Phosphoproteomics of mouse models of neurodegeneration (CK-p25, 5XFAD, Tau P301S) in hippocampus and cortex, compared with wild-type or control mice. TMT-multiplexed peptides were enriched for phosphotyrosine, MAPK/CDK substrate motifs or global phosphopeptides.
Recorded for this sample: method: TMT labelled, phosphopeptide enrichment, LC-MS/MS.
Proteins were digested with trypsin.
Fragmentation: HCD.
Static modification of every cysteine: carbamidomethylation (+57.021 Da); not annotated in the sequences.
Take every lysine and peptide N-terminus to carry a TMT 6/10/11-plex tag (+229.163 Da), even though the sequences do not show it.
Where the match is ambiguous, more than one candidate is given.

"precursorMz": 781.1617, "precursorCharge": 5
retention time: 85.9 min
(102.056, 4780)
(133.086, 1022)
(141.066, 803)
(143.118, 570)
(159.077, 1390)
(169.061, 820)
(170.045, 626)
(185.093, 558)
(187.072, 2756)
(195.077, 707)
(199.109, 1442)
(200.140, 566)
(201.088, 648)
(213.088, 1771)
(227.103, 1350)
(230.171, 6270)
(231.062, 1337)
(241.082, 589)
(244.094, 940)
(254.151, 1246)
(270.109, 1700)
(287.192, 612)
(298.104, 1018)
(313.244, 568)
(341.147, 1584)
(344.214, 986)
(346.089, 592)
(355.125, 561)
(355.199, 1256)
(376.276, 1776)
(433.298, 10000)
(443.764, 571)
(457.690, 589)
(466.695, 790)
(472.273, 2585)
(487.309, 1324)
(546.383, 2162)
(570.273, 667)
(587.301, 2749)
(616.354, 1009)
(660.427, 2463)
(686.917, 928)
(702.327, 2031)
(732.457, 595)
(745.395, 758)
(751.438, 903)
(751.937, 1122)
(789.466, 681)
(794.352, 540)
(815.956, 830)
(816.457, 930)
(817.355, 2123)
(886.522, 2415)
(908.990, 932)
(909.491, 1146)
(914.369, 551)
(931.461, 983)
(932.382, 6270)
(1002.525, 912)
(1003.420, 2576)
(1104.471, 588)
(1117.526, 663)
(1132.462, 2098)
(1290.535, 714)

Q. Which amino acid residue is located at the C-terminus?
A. Lysine [K].

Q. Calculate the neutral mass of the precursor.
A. 3900.772 Da, where the mass equals 5 times (m/z − 1.00728).

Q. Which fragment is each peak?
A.
m/z 376.28: y1 +K
m/z 433.30: y2 +G
m/z 546.38: y3 +L
m/z 660.43: y4 +N
m/z 789.47: y5 +E
m/z 886.52: y6 +P
m/z 443.76: y6²⁺
m/z 686.92: y8²⁺ +KE
m/z 751.44: y9²⁺ +E
m/z 815.96: y10²⁺ +E
m/z 908.99: y12²⁺ +GE
m/z 287.19: b1 +G
m/z 344.21: b2 +G
m/z 472.27: b3 +Q
m/z 587.30: b4 +D
m/z 702.33: b5 +D
m/z 817.36: b6 +D
m/z 932.38: b7 +D
m/z 1003.42: b8 +A
m/z 1132.46: b9 +E
m/z 1290.54: b11 +TG
m/z 570.27: b4-NH3
m/z 914.37: b7-H2O
m/z 1104.47: a9
m/z 141.07: internal-TG-H2O
m/z 159.08: internal-TG
m/z 187.07: internal-DA
m/z 199.11: internal-EP-CO
m/z 201.09: internal-AE
m/z 227.10: internal-EP
m/z 231.06: internal-DD
m/z 244.09: internal-QD
m/z 341.15: internal-PEN
m/z 346.09: internal-DDD
m/z 487.31: internal-EK
m/z 616.35: internal-EEK
m/z 745.40: internal-EEEK
m/z 102.06: immonium E
m/z 230.17: cleaved tag
m/z 751.94: y9²⁺ isotope
m/z 816.46: y10²⁺ isotope
m/z 909.49: y12²⁺ isotope

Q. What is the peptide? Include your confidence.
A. GGQDDDDAETGLT[Phospho]EGEGEGEEEKEPENLGK
Estimated probability: 90%
Close rivals: GGQDDDDAET[Phospho]GLTEGEGEGEEEKEPENLGK, probability 5%

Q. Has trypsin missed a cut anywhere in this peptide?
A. 1 found, after K23.

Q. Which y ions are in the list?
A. y1, y2, y3, y4, y5, y6, y8, y9, y10 and y12.

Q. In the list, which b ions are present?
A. b1, b2, b3, b4, b5, b6, b7, b8, b9 and b11.